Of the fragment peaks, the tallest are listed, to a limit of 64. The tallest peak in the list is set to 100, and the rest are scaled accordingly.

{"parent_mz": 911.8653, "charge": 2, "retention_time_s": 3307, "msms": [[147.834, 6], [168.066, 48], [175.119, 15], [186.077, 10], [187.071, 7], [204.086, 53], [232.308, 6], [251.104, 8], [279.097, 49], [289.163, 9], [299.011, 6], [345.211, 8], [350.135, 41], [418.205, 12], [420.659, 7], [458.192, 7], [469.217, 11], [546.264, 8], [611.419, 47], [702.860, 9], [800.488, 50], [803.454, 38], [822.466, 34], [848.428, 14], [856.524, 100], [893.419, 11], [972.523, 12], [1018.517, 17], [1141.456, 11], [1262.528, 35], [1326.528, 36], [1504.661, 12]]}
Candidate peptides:
#1 YDAFGEDSSSAM[+15.9949]GAENR - probable, 90%
Molecular formula: C73H107N21O32S; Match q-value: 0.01; Protein: Nucleolar protein 58 (Nop58, Q9QZ86)
Ions assigned:
175.119: y1
289.163: y2
418.205: y3
546.264: y5
1326.528: y13
279.097: b2
350.135: b3
1262.528: y13-64
251.104: a2

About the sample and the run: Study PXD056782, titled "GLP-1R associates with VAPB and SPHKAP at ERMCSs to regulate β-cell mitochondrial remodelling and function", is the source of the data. The sample material stems from Rattus norvegicus. Recorded for this sample: material: beta cell line (insulinoma cells); extract: anti-FLAG co-immunoprecipitate, on-bead tryptic digest. Protease used: trypsin. Spectra from Q Exactive, fragmentation method HCD.